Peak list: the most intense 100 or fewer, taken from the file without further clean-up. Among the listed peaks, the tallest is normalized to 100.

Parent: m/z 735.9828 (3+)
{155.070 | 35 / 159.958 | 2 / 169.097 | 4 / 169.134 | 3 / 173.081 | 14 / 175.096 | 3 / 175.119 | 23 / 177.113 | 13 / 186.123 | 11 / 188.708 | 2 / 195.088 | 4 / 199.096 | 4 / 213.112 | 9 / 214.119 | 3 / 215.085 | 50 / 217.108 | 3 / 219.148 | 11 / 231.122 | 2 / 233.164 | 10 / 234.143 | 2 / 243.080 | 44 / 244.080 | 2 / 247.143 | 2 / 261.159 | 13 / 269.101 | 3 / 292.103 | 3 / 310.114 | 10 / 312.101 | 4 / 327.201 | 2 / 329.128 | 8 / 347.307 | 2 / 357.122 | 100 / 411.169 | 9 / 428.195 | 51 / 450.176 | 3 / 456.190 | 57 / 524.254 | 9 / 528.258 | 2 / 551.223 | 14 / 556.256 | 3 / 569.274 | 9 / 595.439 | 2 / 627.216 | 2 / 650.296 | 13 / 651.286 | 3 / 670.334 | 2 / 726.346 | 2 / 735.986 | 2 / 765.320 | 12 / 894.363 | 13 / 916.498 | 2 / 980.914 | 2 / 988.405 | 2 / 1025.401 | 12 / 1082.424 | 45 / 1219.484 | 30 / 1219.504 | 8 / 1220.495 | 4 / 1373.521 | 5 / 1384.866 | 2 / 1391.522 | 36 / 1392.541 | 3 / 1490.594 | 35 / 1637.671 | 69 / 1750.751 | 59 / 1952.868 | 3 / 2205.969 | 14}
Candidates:
1) C(+39.99)VNVIFVGDHGMEDVTC(+57.02)DR (confidence 75%)
Matched peaks:
y1: 175.119
y3: 450.176
y4: 551.223
y5: 650.296
y6: 765.320
y7: 894.363
y8: 1025.401
y9: 1082.424
y10: 1219.484
y12: 1391.522
y13: 1490.594
y14: 1637.671
y15: 1750.751
b2: 243.080
b3: 357.122
b4: 456.190
b5: 569.274
y12-H2O: 1373.521
a2: 215.085
a3: 329.128
a4: 428.195
parent^3: 735.986
int(VN-CO): 186.123
int(HG): 195.088
int(VN): 214.119
int(FV-CO): 219.148
int(IF-CO): 233.164
int(FV): 247.143
int(IF): 261.159
int(GDH): 310.114
int(NVI): 327.201
y10 13C: 1220.495

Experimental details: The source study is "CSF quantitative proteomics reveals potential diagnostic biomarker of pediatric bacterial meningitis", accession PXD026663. The biological material was derived from Homo sapiens. Sample details: material: cerebrospinal fluid. Enzyme used for proteolysis: trypsin. Data were collected on Q Exactive. Peaks come from MaxQuant's processed lists, in which most multiply charged fragments are given as 1+.